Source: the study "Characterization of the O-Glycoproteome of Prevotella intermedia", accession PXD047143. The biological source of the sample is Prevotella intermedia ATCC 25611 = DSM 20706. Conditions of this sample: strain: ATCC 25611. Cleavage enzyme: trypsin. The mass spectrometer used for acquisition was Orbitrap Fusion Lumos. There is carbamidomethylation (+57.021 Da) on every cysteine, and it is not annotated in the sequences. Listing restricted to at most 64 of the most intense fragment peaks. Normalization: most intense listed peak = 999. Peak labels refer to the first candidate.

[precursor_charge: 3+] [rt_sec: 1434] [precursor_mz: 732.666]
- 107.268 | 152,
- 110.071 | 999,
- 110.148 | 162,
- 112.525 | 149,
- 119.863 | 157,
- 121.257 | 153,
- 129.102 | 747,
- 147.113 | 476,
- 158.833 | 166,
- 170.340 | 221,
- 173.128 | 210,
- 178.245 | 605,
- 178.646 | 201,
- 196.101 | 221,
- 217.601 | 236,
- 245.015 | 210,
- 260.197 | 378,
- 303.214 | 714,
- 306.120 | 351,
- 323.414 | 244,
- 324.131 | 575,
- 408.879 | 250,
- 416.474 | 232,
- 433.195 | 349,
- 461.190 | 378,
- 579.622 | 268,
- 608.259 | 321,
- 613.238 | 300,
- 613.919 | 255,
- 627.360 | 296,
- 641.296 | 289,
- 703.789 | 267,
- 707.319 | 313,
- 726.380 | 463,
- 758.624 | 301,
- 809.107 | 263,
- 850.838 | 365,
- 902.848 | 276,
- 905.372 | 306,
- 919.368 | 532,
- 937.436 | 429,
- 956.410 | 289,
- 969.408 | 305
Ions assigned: 110.071 -> imm(H) | 129.102 -> y1-H2O | 324.131 -> b3 | 919.368 -> b15 2+ | 147.113 -> y1 | 461.190 -> b4 | 260.197 -> y2 | 850.838 -> b14 2+ | 306.120 -> b3-H2O | 433.195 -> a4 | 608.259 -> b5 | 627.360 -> y5 | 703.789 -> b12 2+
Top candidate: GEHHFSQSMNNHYMHVIK
Conf.: almost certain
Could also be: none
PTMs: none; Elemental formula: C95H138N30O27S2; Theoretical neutral mass: 2194.9789 Da; Explained intensity: 42%; Backbone bonds with an ion: 9 of 17; Precursor neutral mass: 2194.976 Da; Stretches of unproven order: G1-H3, S6-H12